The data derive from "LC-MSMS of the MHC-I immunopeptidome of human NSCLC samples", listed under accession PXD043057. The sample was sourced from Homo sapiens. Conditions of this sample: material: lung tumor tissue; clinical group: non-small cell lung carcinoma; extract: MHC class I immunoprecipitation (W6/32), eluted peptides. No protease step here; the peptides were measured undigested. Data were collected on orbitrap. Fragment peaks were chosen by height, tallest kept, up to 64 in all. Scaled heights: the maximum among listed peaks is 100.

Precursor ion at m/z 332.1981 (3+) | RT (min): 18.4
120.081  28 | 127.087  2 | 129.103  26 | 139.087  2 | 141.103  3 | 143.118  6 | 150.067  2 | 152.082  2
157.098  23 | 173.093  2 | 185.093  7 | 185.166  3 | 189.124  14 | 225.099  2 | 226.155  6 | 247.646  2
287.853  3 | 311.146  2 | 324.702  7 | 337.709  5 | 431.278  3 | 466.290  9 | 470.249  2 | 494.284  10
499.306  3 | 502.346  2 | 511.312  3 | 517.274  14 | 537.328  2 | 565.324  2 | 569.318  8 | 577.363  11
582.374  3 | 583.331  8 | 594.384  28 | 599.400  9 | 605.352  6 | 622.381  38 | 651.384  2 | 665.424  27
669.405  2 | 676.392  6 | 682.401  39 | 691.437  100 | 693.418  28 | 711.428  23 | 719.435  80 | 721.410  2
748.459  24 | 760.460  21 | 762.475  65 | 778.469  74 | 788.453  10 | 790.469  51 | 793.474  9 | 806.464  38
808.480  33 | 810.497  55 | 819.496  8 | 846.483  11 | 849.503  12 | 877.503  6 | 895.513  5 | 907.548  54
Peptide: SPKIRSHAV
Assignment confidence: 0.99
Modifications: none | Formula: C43H75N15O12 | Monoisotopic mass: 993.5720 Da | Precursor error: +0.5 ppm | Intensity explained: 41% | Cleavages seen: 8 of 8 | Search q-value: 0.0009 | Protein match: Transportin-1 (TNPO1, Q92973) | Organism: Homo sapiens | Precursor neutral mass: 993.572 Da | Order taken from the database: none
Peak assignments:
189.124,y2
569.318,y5
682.401,y6
810.497,y7
907.548,y8
185.093,b2
157.098,b3++
582.374,b5
669.405,b6
806.464,b7
877.503,b8
793.474,y7-NH3
788.453,b7-H2O
778.469,a7
849.503,a8
494.284,internal-IRSH
719.435,internal-PKIRSH